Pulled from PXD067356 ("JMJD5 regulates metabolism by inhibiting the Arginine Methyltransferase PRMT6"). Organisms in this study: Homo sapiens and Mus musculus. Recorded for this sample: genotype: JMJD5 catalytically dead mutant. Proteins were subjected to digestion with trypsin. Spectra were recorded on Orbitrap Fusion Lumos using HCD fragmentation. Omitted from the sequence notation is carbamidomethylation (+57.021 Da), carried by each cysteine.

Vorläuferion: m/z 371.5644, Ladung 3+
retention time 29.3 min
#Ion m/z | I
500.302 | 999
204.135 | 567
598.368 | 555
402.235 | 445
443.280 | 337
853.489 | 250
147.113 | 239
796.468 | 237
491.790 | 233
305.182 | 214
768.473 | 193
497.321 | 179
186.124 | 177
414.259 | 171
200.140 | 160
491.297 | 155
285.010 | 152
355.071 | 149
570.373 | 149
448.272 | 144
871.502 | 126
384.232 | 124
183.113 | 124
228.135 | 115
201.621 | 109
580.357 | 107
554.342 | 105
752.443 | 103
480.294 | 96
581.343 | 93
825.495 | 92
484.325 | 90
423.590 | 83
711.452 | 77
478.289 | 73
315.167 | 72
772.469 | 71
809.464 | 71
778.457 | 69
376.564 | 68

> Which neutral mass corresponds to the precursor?
1111.671 Da = 3 × (m/z − 1.00728).

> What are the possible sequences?
INIRLTPTGK (0.95)

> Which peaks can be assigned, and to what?
ion	m/z
y1+	147.11
y2+	204.14
y3+	305.18
y4+	402.24
y4++	201.62
y7+	772.47
y8++	443.28
y9++	500.30
b2+	228.14
b4+	497.32
b6+	711.45
y2-H2O+	186.12
y9-H2O++	491.30
y9-NH3++	491.79
b4-NH3+	480.29
a2+	200.14
IRLT internal	484.33

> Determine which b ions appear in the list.
b2, b4 and b6.